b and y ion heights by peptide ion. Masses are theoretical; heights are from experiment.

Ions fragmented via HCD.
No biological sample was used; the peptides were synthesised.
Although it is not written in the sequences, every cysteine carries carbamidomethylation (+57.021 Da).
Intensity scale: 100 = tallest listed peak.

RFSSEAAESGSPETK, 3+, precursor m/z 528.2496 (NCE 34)
147.113 | 5 y1+ / 237.632 | 4 y4++ / 248.160 | 28 y2+ / 281.148 | 2 y5++ / 304.145 | 1 b5++
304.177 | 1 b2+ / 339.664 | 5 b6++ / 375.182 | 3 b7++ / 377.203 | 3 y3+ / 391.209 | 3 b3+
474.256 | 60 y4+ / 478.241 | 9 b4+ / 561.288 | 13 y5+ / 607.283 | 91 b5+ / 618.309 | 35 y6+
678.321 | 100 b6+ / 705.341 | 66 y7+ / 749.358 | 62 b7+ / 834.384 | 24 y8+ / 878.400 | 19 b8+
905.421 | 6 y9+ / 976.458 | 1 y10+ / 1109.486 | 1 b11+

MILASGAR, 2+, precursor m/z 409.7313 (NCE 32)
175.119 | 11 y1+ / 245.132 | 20 b2+ / 303.178 | 3 y3+ / 358.216 | 3 b3+ / 390.210 | 19 y4+
461.247 | 39 y5+ / 574.331 | 100 y6+ / 687.415 | 12 y7+

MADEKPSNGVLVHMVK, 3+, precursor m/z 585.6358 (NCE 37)
147.113 | 31 y1+ / 203.085 | 43 b2+ / 246.181 | 22 y2+ / 257.644 | 8 y4++ / 307.178 | 5 y5++
318.112 | 18 b3+ / 363.720 | 7 y6++ / 377.222 | 40 y3+ / 413.254 | 1 y7++ / 441.765 | 1 y8++
447.154 | 11 b4+ / 465.703 | 5 b9++ / 498.787 | 1 y9++ / 514.281 | 85 y4+ / 542.303 | 2 y10++
575.249 | 4 b5+ / 590.829 | 24 y11++ / 613.349 | 45 y5+ / 654.876 | 17 y12++ / 672.302 | 1 b6+
689.843 | 10 b13++ / 719.398 | 9 y13++ / 726.433 | 66 y6+ / 776.911 | 8 y14++ / 812.430 | 15 y15++
825.502 | 7 y7+ / 882.523 | 16 y8+ / 930.399 | 19 b9+ / 996.566 | 11 y9+ / 1029.467 | 6 b10+
1083.598 | 16 y10+ / 1142.551 | 2 b11+ / 1180.651 | 100 y11+ / 1241.620 | 3 b12+ / 1308.746 | 1 y12+

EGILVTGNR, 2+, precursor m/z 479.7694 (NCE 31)
175.119 | 6 y1+ / 187.071 | 25 b2+ / 289.162 | 1 y2+ / 300.155 | 23 b3+ / 346.183 | 18 y3+
413.239 | 3 b4+ / 447.231 | 100 y4+ / 546.299 | 84 y5+ / 659.383 | 71 y6+ / 772.468 | 4 y7+
829.489 | 4 y8+